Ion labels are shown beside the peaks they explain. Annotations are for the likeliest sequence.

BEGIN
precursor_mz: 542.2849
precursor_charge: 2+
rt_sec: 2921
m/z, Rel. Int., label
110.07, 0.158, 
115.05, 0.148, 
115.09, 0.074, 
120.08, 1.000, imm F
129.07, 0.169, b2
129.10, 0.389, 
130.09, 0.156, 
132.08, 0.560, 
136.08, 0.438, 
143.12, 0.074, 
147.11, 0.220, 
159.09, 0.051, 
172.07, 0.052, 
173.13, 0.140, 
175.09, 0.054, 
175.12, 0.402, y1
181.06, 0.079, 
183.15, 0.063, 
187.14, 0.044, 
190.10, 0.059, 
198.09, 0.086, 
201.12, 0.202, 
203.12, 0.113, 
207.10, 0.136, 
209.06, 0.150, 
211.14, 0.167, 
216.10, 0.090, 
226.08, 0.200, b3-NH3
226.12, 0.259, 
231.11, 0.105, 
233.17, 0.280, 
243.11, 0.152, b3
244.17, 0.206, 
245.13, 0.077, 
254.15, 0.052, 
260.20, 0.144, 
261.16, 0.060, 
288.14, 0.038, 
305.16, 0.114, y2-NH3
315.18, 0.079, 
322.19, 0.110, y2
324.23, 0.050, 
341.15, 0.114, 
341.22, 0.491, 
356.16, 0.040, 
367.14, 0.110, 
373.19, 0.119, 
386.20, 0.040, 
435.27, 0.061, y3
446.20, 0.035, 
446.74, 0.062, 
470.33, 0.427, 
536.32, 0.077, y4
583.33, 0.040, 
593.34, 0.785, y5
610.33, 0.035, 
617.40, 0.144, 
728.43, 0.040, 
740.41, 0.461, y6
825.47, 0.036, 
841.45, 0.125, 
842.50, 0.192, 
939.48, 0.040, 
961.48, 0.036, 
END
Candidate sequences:
* AGNTFGTIFR (confidence 0.99)
Modified residues: none
Chemical formula: C49H74N14O14
Share of listed intensity explained: 33%
Cleavages seen: 8 of 9
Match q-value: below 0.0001
Protein match: Chorismate synthase (aroC, A0AA87TGK0)
Observed mass: 1082.555 Da
Order not fixed by the main ion series: A1-G2

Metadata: Recorded for this sample: material: cell pellet. Proteolysis was carried out with trypsin. Instrument: Q Exactive.